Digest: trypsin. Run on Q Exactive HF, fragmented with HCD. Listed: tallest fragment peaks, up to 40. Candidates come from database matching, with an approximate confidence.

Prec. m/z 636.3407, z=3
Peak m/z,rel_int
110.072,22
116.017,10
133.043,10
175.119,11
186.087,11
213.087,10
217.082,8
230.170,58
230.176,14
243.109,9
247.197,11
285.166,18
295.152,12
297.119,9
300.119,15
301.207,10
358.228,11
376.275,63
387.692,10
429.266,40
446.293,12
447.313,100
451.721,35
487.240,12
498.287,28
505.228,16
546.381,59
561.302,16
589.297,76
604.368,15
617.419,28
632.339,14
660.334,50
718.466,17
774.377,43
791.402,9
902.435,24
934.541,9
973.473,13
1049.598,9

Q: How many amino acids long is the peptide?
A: 15 residues long.

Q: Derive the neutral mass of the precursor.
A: 1906.000 Da, from (m/z − 1.00728) × 3.

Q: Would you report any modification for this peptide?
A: Yes, the peptide bears a TMT 6/10/11-plex tag on the N-terminus, carbamidomethylation on C4 and a TMT 6/10/11-plex tag on K15.

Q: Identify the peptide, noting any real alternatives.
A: [+229.1629]-AGAC[+57.0215]ANQASETAVAK[+229.1629] 0.99

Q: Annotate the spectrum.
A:
m/z 376.275: y1
m/z 447.313: y2
m/z 546.381: y3
m/z 617.419: y4
m/z 718.466: y5
m/z 934.541: y7
m/z 301.207: b1
m/z 358.228: b2
m/z 429.266: b3
m/z 589.297: b4
m/z 660.334: b5
m/z 774.377: b6
m/z 902.435: b7
m/z 973.473: b8
m/z 561.302: a4
m/z 632.339: a5
m/z 186.087: internal AN
m/z 217.082: internal SE
m/z 243.109: internal NQ
m/z 133.043: imm(C(cam))
m/z 230.170: tag ion

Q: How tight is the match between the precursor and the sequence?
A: +1.0 ppm, based on a calculated m/z of 636.3401.

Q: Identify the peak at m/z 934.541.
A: The peak at m/z 934.541 comes from y7, that is, the last 7 residues (SETAVAK), charge 1+.